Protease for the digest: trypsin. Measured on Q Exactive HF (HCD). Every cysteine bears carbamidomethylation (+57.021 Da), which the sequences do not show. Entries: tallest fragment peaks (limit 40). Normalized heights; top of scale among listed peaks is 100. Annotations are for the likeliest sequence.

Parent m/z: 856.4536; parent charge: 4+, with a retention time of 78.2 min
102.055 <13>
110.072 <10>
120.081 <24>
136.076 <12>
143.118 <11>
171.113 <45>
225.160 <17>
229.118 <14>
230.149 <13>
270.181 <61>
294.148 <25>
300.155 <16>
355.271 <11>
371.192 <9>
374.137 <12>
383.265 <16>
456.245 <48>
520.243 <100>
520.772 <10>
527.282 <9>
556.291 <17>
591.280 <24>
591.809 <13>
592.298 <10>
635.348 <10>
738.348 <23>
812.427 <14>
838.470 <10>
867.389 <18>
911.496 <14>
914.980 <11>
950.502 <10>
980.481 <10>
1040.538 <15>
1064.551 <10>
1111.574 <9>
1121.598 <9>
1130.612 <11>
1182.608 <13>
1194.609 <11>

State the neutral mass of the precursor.
M = (m/z − 1.00728) × 4 = 3421.785 Da.

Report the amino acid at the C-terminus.
Lysine, K.

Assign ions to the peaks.
294.15 = y2 | 520.24 = y4 | 591.28 = y5 | 738.35 = y6 | 867.39 = y7 | 980.48 = y8 | 1194.61 = y10 | 914.98 = y16^2 | 950.50 = y17^2 | 1064.55 = y19^2 | 171.11 = b2 | 270.18 = b3 | 383.27 = b4 | 812.43 = b10 | 911.50 = b11 | 1040.54 = b12 | 1111.57 = b13 | 1182.61 = b14 | 230.15 = y2-CH4SO | 456.25 = y4-CH4SO | 527.28 = y5-CH4SO | 1130.61 = y10-CH4SO | 143.12 = a2 | 355.27 = a4 | 229.12 = VE internal | 300.16 = VEA internal | 371.19 = VEAA internal | 374.14 = PEM[Oxidation] internal | 102.06 = immonium E | 110.07 = immonium H | 120.08 = immonium F

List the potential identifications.
VAVIGGGNSGVEAAIDLAGIVEHVTLLEFAPEM[Oxidation]K
Confidence: almost certain

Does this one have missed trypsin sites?
Zero missed sites.

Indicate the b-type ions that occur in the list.
b2, b3, b4, b10, b11, b12, b13 and b14.